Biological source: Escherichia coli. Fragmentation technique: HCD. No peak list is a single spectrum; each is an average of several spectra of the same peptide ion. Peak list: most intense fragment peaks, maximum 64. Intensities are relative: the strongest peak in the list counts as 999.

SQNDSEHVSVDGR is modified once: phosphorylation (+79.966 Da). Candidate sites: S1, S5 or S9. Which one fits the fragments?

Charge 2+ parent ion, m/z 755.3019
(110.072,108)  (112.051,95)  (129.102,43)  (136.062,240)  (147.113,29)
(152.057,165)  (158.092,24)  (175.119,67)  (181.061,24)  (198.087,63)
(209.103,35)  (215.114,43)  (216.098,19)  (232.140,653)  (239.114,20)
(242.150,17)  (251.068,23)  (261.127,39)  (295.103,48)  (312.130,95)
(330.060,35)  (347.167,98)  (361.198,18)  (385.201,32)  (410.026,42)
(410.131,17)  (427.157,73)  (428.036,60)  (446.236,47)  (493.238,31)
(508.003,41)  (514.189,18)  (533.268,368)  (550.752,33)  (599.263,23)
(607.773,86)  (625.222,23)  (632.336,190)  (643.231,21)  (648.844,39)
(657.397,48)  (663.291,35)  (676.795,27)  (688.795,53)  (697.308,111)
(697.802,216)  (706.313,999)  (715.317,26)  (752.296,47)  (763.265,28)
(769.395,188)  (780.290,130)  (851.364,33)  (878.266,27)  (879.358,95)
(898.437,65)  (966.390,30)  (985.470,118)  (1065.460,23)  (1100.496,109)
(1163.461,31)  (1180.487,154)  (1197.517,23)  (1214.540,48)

The site turns out to be S1: S[+79.9663]QNDSEHVSVDGR. Ion(s) y11 2+ at 607.773, y9 at 985.470 and y10 at 1100.496: match for S1, no match for S5. Looking at y5 at 533.268, y6 at 632.336 and y7 at 769.395, the match is with S1, not with S9.

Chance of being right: 0.99
Peak assignments: 110.072: immonium H, 158.092: y1-NH3, 175.119: y1, 198.087: b2-H3PO4, 215.114: y2-NH3, 232.140: y2, 312.130: b3-H3PO4, 347.167: y3, 385.201: y7 2+, 427.157: b4-H3PO4, 446.236: y4, 493.238: y9 2+, 514.189: b5-H3PO4, 533.268: y5, 550.752: y10 2+, 599.263: y11-NH3 2+, 607.773: y11 2+, 632.336: y6, 643.231: b6-H3PO4, 663.291: y12-NH3 2+, 706.313: parent-H3PO4 2+, 769.395: y7, 780.290: b7-H3PO4, 878.266: b7, 879.358: b8-H3PO4, 898.437: y8, 966.390: b9-H3PO4, 985.470: y9, 1065.460: b10-H3PO4, 1100.496: y10, 1180.487: b11-H3PO4, 1197.517: y11-NH3, 1214.540: y11